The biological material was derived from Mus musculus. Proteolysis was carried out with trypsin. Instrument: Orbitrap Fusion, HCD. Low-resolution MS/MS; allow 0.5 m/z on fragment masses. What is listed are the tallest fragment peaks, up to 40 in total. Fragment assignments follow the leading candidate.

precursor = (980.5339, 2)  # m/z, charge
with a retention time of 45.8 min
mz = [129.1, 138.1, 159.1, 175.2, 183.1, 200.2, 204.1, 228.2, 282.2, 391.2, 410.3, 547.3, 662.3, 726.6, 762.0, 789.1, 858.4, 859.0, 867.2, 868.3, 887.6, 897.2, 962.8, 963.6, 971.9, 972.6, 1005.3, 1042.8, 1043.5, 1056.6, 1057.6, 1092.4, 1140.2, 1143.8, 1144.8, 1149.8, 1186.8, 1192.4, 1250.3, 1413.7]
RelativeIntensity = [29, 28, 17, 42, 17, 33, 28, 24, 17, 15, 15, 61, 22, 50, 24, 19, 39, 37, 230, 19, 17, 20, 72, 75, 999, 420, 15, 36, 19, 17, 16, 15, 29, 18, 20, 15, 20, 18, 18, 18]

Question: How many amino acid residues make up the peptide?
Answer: 17 residues.

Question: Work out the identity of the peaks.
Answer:
175.2  y1 +R
391.2  y3 +SE
547.3  y4 +R
662.3  y5 +D
726.6  y12²⁺
762.0  y13²⁺ +A
867.2  y15²⁺ +PI
228.2  b2 +QV
200.2  a2
971.9  precursor-H2O²⁺

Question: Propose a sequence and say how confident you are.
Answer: QVPIAPLHLSLEDRSER
Reliability: secure, 99%

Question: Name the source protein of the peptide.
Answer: Myosin phosphatase Rho-interacting protein (Mprip, P97434), residues 652 to 668; the same sequence is also encoded elsewhere (other genes: 2).

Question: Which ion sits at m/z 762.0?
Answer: The signal at m/z 762.0 is annotated y13²⁺: the last 13 residues (APLHLSLEDRSER), charge 2+.

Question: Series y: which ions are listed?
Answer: y1, y3, y4, y5, y12, y13 and y15.

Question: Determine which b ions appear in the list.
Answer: b2.